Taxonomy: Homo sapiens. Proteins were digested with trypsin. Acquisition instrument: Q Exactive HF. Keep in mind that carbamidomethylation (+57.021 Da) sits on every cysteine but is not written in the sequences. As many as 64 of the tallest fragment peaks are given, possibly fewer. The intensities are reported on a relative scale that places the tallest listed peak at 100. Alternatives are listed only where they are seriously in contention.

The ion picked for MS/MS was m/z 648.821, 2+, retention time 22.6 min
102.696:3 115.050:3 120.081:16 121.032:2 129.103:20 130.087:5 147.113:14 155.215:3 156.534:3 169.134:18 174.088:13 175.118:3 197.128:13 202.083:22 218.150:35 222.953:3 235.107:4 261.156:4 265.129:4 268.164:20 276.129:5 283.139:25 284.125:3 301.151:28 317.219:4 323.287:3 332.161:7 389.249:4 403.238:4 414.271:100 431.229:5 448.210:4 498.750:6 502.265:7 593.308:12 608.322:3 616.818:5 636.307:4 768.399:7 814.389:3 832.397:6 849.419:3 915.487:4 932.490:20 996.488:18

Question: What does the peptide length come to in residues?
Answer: 11 residues.

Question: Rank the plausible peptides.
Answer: NSVFQQGM(ox)KNK
Confidence: confident, 99%
Also possible: none

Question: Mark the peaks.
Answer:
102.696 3 ?
115.050 3 ?
120.081 16 imm. F
121.032 2 ?
129.103 20 y1-H2O
130.087 5 y1-NH3
147.113 14 y1
155.215 3 ?
156.534 3 ?
169.134 18 ?
174.088 13 a2
175.118 3 ?
197.128 13 ?
202.083 22 b2
218.150 35 ?
222.953 3 ?
235.107 4 ?
261.156 4 y2
265.129 4 ?
268.164 20 ?
276.129 5 ?
283.139 25 b3-H2O
284.125 3 b3-NH3
301.151 28 b3
317.219 4 ?
323.287 3 ?
332.161 7 ?
389.249 4 y3
403.238 4 ?
414.271 100 ?
431.229 5 ?
448.210 4 ?
498.750 6 y8++
502.265 7 ?
593.308 12 y5
608.322 3 ?
616.818 5 prec-CH4SO++
636.307 4 ?
768.399 7 ?
814.389 3 ?
832.397 6 y7-NH3
849.419 3 y7
915.487 4 ?
932.490 20 y8-CH4SO
996.488 18 y8

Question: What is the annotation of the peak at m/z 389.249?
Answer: m/z 389.249: y3, the last 3 residues (KNK), charge 1+.

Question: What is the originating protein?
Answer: Sodium/potassium-transporting ATPase subunit alpha-1 (ATP1A1, P05023), residues 942 to 952 (not unique: other genes encoding it, 2).

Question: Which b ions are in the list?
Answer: b2 and b3.